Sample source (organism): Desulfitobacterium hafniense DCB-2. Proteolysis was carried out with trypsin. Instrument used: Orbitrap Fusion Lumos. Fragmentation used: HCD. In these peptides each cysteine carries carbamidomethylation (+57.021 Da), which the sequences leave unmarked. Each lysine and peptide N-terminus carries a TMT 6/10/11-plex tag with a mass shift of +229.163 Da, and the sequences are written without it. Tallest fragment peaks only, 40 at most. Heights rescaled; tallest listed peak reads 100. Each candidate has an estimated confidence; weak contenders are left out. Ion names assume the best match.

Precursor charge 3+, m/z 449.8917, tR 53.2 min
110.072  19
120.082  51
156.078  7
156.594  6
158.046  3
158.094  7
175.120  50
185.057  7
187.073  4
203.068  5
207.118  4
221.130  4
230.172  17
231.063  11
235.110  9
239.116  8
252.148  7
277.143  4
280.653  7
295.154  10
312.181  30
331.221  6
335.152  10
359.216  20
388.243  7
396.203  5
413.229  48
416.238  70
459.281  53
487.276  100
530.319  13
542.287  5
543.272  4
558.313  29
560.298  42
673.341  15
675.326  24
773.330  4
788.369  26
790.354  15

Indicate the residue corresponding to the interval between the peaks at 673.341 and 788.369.
Between the peaks lies a gap of 115.028, matching aspartate (D), for which the residue mass is 115.027.

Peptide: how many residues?
10 residues long.

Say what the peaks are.
487.276 [b3] | 416.238 [b2] | 459.281 [a3] | 120.082 [imm. F] | 175.120 [y1] | 413.229 [y3] | 560.298 [y4] | 312.181 [y2] | 558.313 [b4] | 788.369 [b6] | 675.326 [y5] | 359.216 [b1] | 110.072 [imm. H] | 230.172 [whole tag] | 790.354 [y6] | 673.341 [b5] | 530.319 [a4] | 231.063 [internal N[Deamidated]D] | 295.154 [y2-NH3] | 239.116 [internal TH] | 158.094 [y1-NH3] | 388.243 [a2] | 280.653 [y4++] | 331.221 [a1] | 156.594 [y2++] | 203.068 [internal N[Deamidated]D-CO] | 396.203 [y3-NH3] | 542.287 [y4-H2O] | 187.073 [internal AN[Deamidated]] | 207.118 [y3++] | 543.272 [y4-NH3] | 773.330 [y6-NH3]

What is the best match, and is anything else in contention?
EGAAN[Deamidated]DFTHR
Confidence: confident, 99%

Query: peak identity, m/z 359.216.
Peak m/z 359.216 -> b1: the first residue (E), charge 1+.

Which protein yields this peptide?
Chaperone protein HtpG (htpG, Q24VT7), residues 372 to 381.

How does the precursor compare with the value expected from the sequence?
That is an error of +8.5 ppm, since the calculated m/z is 449.8879.